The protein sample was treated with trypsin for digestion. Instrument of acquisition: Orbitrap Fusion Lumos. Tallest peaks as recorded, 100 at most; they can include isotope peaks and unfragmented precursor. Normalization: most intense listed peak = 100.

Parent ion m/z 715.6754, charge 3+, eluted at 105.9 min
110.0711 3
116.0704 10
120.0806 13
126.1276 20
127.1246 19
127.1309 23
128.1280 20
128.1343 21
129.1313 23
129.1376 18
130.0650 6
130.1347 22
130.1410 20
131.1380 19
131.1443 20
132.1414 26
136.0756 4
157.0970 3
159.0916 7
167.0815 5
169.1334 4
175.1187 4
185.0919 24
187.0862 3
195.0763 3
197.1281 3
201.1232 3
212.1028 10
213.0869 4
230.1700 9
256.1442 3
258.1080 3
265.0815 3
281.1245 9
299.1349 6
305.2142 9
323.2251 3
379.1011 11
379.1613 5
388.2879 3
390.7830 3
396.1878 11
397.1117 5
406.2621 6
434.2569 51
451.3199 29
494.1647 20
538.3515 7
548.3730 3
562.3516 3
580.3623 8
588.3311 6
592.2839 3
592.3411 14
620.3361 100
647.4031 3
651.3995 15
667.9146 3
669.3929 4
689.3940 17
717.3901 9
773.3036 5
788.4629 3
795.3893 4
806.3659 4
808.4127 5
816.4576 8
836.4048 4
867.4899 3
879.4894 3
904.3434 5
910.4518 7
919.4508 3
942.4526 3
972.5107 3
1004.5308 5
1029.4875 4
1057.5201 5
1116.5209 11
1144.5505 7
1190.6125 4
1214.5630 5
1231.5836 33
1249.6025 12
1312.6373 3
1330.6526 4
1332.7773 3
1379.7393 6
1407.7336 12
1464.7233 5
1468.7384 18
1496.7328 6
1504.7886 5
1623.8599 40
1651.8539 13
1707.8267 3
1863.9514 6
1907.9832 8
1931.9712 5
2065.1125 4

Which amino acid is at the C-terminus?
P, proline.

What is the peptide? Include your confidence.
(+304.21)-EWPVSSFNRPFPNS(+79.97)P (secure)

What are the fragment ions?
116.0704 y(1) | 120.0806 imm. F | 126.1276 reporter | 127.1246 reporter | 127.1309 reporter | 128.1280 reporter | 128.1343 reporter | 129.1313 reporter | 129.1376 reporter | 130.1347 reporter | 130.1410 reporter | 131.1380 reporter | 131.1443 reporter | 132.1414 reporter | 159.0916 imm. W | 169.1334 int(PV-28) | 185.0919 y(2)-98 | 197.1281 int(PV) | 212.1028 int(PN) | 299.1349 y(3)-98 | 305.2142 whole tag | 379.1011 y(3)-18 | 396.1878 y(4)-98 | 397.1117 y(3) | 406.2621 a(1) | 434.2569 b(1) | 494.1647 y(4) | 592.3411 a(2) | 620.3361 b(2) | 689.3940 a(3) | 717.3901 b(3) | 788.4629 a(4) | 816.4576 b(4) | 910.4518 y(8)-98 | 972.5107 b(6)-18 | 1057.5201 y(9)-98 | 1144.5505 y(10)-98 | 1231.5836 y(11)-98 | 1330.6526 y(12)-98 | 1379.7393 a(9) | 1407.7336 b(9) | 1504.7886 b(10) | 1623.8599 a(11) | 1651.8539 b(11) | 1931.9712 b(14)-98